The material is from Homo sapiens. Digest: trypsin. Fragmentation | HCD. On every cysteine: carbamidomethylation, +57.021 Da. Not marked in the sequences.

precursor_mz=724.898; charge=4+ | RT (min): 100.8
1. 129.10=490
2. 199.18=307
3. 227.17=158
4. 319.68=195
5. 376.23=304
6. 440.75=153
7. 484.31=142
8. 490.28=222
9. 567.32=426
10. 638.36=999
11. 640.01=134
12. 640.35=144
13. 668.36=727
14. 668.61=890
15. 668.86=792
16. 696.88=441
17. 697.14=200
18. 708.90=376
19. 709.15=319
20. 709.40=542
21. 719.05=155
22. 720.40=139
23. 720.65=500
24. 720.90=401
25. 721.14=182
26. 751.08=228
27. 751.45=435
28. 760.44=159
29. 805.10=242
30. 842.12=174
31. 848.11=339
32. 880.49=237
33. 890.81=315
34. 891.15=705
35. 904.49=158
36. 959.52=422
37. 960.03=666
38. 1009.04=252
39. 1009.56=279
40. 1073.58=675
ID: LLKEYQELM(ox)NVKLALDVEIATYRK
Reliability: 0.90
Modified residues: oxidation on M9
Chemical formula: C131H218N32O39S
Cleavages seen: 10 of 23
Order not shown by the fragments: Y5-E7, L8-V11, K12-D16, T21-K24
Peaks accounted for:
mz,ion
129.10,y1-H2O
199.18,a2
227.17,b2
319.68,y5++
376.23,y6++
440.75,y7++
484.31,b4
490.28,y8++
567.32,y4
638.36,y5
640.01,b16+++
668.36,y22++++
668.61,y22++++ M+1
668.86,y22++++ M+2
708.90,precursor-CH4SO++++
709.15,precursor-CH4SO++++ M+1
709.40,precursor-CH4SO++++ M+2
720.40,precursor-H2O++++
720.65,precursor-NH3++++
720.90,precursor-NH3++++ M+1
721.14,precursor-NH3++++ M+2
751.45,y6
760.44,y13++
805.10,y20+++
848.11,y21+++
880.49,y7
890.81,y22+++
891.15,y22+++ M+1
904.49,b7
959.52,b16++
960.03,b16++ M+1
1009.04,b17++
1073.58,b18++